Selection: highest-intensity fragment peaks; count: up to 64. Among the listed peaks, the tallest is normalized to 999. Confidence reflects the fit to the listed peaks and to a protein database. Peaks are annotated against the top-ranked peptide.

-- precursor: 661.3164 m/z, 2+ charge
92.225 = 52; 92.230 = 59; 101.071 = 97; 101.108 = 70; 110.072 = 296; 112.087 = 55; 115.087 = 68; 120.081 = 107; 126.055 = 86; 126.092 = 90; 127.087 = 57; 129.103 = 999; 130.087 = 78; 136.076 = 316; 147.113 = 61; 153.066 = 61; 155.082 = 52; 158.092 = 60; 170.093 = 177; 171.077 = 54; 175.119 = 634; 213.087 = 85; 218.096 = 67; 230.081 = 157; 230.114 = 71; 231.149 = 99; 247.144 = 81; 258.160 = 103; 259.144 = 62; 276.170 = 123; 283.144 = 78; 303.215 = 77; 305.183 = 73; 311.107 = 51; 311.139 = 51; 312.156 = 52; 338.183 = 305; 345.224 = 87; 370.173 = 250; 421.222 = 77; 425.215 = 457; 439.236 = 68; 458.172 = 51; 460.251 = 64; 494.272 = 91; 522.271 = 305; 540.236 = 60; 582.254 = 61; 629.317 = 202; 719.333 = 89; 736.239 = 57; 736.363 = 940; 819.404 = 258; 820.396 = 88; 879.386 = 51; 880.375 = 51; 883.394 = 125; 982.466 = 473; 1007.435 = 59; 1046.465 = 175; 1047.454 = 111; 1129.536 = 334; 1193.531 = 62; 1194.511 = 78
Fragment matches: [(101.11, "a1+"), (112.09, "imm R-NH3"), (120.08, "imm F"), (136.08, "imm Y"), (158.09, "y1-NH3+"), (175.12, "y1+"), (258.16, "b2-H2O+"), (259.14, "b2-NH3+"), (276.17, "b2+"), (312.16, "int(PVD)"), (421.22, "b3-H2O+"), (425.22, "y3+"), (439.24, "b3+"), (458.17, "int(FYM[+15.9949])"), (522.27, "b4-CH4SO+"), (540.24, "y4+"), (629.32, "prec-CH4SO++"), (719.33, "y6-NH3+"), (736.36, "y6+"), (819.40, "y7-CH4SO+"), (883.39, "y7+"), (982.47, "y8-CH4SO+"), (1046.47, "y8+"), (1129.54, "y9-CH4SO+"), (1193.53, "y9+")]
Call: KFYM[+15.9949]PVDYSR [firm, 98%]
Mods: oxidation on M4; Matched intensity: 54%; Bond coverage: 7 of 9; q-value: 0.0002; Order not shown by the fragments: P5-V6, Y8-S9

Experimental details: Species of origin: Drosophila melanogaster. Conditions of this sample: material: larval hemolymph; genotype: fat body Mgat2-V5-TurboID (Golgi-targeted); treatment: wing disc ablation. Proteins were cut into peptides with trypsin. Acquisition: HCD on Q Exactive.